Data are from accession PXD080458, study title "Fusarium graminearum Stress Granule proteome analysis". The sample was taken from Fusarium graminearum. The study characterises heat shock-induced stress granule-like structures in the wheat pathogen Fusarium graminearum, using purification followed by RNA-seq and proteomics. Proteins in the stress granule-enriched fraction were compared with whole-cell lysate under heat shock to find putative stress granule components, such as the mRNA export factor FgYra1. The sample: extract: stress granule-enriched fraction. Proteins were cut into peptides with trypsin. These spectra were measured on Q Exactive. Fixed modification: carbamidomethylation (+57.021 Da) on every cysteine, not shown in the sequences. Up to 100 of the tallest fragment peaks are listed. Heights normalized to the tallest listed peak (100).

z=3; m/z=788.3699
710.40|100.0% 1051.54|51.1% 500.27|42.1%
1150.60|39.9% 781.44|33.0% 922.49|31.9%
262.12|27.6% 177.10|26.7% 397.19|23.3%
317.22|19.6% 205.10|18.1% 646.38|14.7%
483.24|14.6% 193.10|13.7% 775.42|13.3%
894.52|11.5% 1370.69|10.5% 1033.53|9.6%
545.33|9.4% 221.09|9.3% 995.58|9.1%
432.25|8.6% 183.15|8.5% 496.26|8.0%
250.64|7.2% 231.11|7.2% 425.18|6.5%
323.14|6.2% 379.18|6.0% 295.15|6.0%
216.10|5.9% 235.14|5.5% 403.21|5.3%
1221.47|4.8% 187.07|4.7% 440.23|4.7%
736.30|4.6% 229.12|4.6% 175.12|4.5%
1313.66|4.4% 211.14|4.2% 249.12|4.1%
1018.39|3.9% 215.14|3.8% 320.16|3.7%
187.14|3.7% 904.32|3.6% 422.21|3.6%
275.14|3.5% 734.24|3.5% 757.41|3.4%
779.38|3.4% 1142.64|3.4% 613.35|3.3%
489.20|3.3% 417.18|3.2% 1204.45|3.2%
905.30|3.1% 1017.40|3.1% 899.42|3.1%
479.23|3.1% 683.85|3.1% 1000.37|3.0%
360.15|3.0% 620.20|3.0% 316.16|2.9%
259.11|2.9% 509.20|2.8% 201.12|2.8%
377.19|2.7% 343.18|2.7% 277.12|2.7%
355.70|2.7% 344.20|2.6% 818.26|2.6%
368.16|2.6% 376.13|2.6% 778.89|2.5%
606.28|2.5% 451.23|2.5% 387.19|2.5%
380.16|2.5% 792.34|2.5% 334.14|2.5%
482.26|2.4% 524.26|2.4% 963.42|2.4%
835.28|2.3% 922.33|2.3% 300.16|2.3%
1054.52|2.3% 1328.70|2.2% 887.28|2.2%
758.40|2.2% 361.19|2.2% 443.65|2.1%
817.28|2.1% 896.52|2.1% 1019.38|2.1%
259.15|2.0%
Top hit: TNCEDNTSLGEFTLAPIPPMR
Confidence: confident
Error: -2.3 ppm
Matched intensity: 36%
Cleavages seen: 16 of 20
Protein: non-chaperonin molecular chaperone ATPase (FUG_LOCUS257980, A0A2H3GBU1)
Residues whose order the peaks leave open: T1-N2, E4-D5, G10-E11, P19-M20
Peaks accounted for:
ion	m/z
y1	175.12
b2	216.10
y4++	250.64
int. LGE	300.16
int. GEF	334.14
y6++	355.70
b3	376.13
int. SLGE	387.19
y3	403.21
y4-NH3	483.24
y4	500.27
y5	613.35
b5	620.20
y6	710.40
b6	734.24
y7	781.44
b7-H2O	817.28
b7-NH3	818.26
b7	835.28
y8	894.52
b8-H2O	904.32
b8-NH3	905.30
b8	922.33
y9	995.58
b9-H2O	1017.40
b9-NH3	1018.39
y10	1142.64
b11-NH3	1204.45
b11	1221.47
y12	1328.70